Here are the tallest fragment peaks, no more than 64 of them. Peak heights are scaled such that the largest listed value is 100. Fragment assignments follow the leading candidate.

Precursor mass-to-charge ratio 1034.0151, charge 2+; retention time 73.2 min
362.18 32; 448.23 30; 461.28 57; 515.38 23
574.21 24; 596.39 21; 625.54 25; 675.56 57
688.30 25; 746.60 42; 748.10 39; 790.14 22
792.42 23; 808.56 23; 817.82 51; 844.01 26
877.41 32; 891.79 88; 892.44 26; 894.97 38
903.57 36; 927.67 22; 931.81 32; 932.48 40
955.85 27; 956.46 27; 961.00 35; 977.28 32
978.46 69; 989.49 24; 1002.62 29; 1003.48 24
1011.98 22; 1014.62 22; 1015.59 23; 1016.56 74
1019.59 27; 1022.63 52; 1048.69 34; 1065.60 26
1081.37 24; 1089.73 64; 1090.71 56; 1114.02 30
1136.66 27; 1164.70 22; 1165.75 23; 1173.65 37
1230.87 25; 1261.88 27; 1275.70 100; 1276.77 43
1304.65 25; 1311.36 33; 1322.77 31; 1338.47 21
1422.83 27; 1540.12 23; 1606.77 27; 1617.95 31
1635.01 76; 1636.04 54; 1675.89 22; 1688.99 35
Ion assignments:
362.18 y3+ +TNK
461.28 y4+ +V
675.56 y6+ +TI
746.60 y7+ +A
931.81 y9+ +NA
1002.62 y10+ +A
1089.73 y11+ +S
1275.70 y12+ +W
1422.83 y13+ +F
1635.01 y15+ +PD
891.79 y16++ +F
956.46 y17++ +E
792.42 b7+
978.46 b8+ +W
1065.60 b9+ +S
1136.66 b10+ +A
1606.77 b15+
1304.65 b12-NH3+
817.82 y8+ or y15++
1090.71 y11+ iso1
1276.77 y12+ iso1
1636.04 y15+ iso1
Putative IDs: {"GVEFPDFWSANAATIVTNK": 0.99}
Mods: none; Chemical formula: C95H139N23O29; Precursor error: +2.3 ppm; Share of listed intensity explained: 46%; Cleavages seen: 12 of 18; Source protein: Vitamin B12-dependent ribonucleotide reductase (H641_01046, U1FF72); Residues whose order the peaks leave open: G1-V2, P5-D6, N11-A12, T14-I15, T17-K19

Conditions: Sample from Cutibacterium granulosum DSM 20700. The digest was prepared with trypsin. Acquisition: CID on Orbitrap Fusion Lumos. Expect fragment mass errors of up to 0.5 m/z.